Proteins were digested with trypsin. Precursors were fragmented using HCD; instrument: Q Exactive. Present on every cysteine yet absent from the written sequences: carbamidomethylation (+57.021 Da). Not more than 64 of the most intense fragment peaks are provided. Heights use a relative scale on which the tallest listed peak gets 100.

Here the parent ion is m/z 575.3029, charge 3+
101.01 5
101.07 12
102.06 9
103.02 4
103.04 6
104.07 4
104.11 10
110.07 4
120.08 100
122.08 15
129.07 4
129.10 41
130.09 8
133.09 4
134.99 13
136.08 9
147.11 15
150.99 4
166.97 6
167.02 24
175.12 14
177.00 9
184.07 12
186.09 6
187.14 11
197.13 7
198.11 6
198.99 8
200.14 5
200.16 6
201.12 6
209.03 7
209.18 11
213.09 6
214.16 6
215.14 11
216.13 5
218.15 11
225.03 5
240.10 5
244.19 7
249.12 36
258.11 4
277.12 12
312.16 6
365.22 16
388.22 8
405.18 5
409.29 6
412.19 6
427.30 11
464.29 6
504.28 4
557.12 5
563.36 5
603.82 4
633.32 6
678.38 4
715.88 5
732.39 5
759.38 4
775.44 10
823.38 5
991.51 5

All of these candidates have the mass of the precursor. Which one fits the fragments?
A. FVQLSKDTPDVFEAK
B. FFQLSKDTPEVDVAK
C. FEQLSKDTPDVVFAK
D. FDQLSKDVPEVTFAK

Best fit: C
b and y ions with a match: 2 for A, 2 for B, 12 for C and 3 for D.

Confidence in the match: firm
Matched peaks:
- imm Q, 101.07
- imm E, 102.06
- imm F, 120.08
- y_1-H2O, 129.10
- y_1-NH3, 130.09
- y_1, 147.11
- y_2-H2O, 200.14
- y_2-NH3, 201.12
- int(PD), 213.09
- int(SK), 216.13
- y_2, 218.15
- int(EQ-H2O), 240.10
- a_2, 249.12
- int(EQ), 258.11
- b_2, 277.12
- int(PDV), 312.16
- y_3, 365.22
- y_7 2+, 388.22
- b_3, 405.18
- y_4, 464.29
- y_5, 563.36
- y_11 2+, 603.82
- y_6, 678.38
- y_13-NH3 2+, 715.88
- y_7, 775.44
- y_9, 991.51